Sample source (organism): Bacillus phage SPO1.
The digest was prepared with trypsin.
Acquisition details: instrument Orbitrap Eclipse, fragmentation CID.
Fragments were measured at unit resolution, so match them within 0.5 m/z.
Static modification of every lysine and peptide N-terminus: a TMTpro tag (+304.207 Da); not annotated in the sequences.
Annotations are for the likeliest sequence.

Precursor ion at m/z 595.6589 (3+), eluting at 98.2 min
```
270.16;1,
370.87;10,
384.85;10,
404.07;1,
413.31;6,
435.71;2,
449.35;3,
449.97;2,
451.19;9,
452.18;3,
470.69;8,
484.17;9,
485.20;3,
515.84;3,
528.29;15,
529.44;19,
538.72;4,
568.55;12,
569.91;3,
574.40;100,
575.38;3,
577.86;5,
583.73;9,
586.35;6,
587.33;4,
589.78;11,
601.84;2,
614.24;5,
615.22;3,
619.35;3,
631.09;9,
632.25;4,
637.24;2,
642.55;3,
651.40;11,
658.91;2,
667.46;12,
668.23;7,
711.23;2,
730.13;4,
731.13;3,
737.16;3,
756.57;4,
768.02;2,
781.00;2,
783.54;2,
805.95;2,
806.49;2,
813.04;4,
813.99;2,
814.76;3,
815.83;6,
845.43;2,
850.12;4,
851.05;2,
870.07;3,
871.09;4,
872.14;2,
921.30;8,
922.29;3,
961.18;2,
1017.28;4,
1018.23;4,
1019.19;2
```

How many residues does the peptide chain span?
Peptide length = 14 residues.

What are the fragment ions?
b5^2+ = 384.85 | b7^2+ = 470.69 | y4 = 484.17 | y4 iso1 = 485.20 | b8^2+ = 528.29 | y10-H2O^2+ = 568.55 | b3 = 574.40 | b3 iso1 = 575.38 | y10^2+ = 577.86 | precursor-H2O^3+ = 589.78 | b9^2+ = 601.84 | b4 = 631.09 | b4 iso1 = 632.25 | b10^2+ = 651.40 | y9 = 1017.28

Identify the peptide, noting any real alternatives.
VLGGHGDDM(+15.99)VPLVR (confident, 99%)